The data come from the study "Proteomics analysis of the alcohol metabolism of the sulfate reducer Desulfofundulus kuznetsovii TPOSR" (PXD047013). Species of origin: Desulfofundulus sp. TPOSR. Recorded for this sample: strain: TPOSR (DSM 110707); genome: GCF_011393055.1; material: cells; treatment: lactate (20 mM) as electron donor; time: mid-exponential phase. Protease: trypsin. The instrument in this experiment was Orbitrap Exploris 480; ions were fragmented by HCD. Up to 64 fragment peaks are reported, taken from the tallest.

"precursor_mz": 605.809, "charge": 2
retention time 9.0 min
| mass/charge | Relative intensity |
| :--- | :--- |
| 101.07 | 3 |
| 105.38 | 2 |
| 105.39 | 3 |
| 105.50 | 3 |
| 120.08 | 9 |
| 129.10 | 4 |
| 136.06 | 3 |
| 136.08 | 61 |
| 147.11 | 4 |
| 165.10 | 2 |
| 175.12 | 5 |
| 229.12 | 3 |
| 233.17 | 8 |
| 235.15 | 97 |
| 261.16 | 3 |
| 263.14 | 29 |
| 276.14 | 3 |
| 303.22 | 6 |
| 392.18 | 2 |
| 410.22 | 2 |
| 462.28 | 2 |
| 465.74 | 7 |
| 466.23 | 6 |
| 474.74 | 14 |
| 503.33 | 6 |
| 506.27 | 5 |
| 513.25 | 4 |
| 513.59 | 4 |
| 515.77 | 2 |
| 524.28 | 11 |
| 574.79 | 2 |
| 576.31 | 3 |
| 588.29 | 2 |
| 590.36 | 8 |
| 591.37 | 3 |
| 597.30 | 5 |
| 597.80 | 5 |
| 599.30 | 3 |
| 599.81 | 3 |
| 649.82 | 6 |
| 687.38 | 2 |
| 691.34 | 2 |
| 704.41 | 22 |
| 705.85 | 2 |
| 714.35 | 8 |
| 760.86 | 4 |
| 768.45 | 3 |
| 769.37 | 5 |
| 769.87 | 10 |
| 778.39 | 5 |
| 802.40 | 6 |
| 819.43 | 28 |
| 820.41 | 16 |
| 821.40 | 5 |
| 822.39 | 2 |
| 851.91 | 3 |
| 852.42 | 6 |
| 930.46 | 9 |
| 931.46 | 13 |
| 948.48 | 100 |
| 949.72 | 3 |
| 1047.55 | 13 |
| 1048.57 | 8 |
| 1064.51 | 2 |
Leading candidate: YVEDNSSIRK, 0.99
Mods: none; Formula: C51H83N15O19; Explained intensity: 73%; Cleavages seen: 8 of 9
Fragment annotation: y1-H2O 129.10, imm. Y 136.08, y1 147.11, a2 235.15, b2 263.14, y2 303.22, b3 392.18, y7 2+ 410.22, y8-H2O 2+ 465.74, y8-NH3 2+ 466.23, y8 2+ 474.74, y4 503.33, y9-NH3 2+ 515.77, y9 2+ 524.28, y5 590.36, parent-NH3 2+ 597.30, parent-NH3 2+ isotope 597.80, y6-NH3 687.38, y6 704.41, y7 819.43, y8-H2O 930.46, y8-NH3 931.46, y8 948.48, y9 1047.55, b9 1064.51